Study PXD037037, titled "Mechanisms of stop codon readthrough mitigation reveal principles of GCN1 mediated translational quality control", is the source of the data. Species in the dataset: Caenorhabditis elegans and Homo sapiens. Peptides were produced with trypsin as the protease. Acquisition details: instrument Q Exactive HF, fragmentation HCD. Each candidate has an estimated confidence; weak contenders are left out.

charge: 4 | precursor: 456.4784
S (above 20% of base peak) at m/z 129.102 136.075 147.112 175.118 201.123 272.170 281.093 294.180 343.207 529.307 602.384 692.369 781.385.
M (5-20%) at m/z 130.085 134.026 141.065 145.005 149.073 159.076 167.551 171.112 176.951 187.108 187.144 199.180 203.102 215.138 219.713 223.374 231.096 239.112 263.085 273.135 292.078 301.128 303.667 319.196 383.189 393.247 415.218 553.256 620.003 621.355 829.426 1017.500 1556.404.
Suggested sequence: ADLTEYLSTHYK[+58.0055]APR (75%)
Precursor neutral mass: 1821.884 Da
Peak identities:
136.075	imm(Y)
159.076	a2
175.118	y1
272.170	y2
343.207	y3
383.189	b4-H2O
415.218	y6^2
529.307	y4
692.369	y5
829.426	y6
1017.500	y8